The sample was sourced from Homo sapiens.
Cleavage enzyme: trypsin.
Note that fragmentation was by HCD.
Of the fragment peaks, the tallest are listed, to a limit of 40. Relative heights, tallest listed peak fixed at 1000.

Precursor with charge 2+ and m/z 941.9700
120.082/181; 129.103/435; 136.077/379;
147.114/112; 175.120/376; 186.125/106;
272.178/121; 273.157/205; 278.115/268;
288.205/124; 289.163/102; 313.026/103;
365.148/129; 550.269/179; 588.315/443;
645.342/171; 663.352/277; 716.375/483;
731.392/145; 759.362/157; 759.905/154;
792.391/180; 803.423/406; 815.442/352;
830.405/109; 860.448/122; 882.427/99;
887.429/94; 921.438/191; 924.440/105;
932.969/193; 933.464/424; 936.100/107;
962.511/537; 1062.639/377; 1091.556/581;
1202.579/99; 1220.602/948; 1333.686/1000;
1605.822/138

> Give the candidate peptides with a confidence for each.
YNSGKLEEFVQGNLER
Reliability: 90%

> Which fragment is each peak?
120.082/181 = imm. F; 129.103/435 = unassigned; 136.077/379 = imm. Y;
147.114/112 = unassigned; 175.120/376 = y1; 186.125/106 = internal GK;
272.178/121 = unassigned; 273.157/205 = internal SGK; 278.115/268 = b2;
288.205/124 = unassigned; 289.163/102 = unassigned; 313.026/103 = unassigned;
365.148/129 = b3; 550.269/179 = b5; 588.315/443 = y5;
645.342/171 = b6-H2O; 663.352/277 = b6; 716.375/483 = y6;
731.392/145 = y12²⁺; 759.362/157 = unassigned; 759.905/154 = y13²⁺;
792.391/180 = b7; 803.423/406 = y14²⁺; 815.442/352 = y7;
830.405/109 = unassigned; 860.448/122 = y15²⁺; 882.427/99 = unassigned;
887.429/94 = unassigned; 921.438/191 = b8; 924.440/105 = unassigned;
932.969/193 = parent-H2O²⁺; 933.464/424 = parent-NH3²⁺; 936.100/107 = unassigned;
962.511/537 = y8; 1062.639/377 = unassigned; 1091.556/581 = y9;
1202.579/99 = y10-H2O; 1220.602/948 = y10; 1333.686/1000 = y11;
1605.822/138 = y14

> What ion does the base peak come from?
That's y11 at m/z 1333.686, in other words the last 11 residues (LEEFVQGNLER), charge 1+.

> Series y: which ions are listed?
y1, y5, y6, y7, y8, y9, y10, y11, y12, y13, y14 and y15.

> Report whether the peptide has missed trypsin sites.
1, namely after K5.

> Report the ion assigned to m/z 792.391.
Peak m/z 792.391 -> b7: the first 7 residues (YNSGKLE), charge 1+.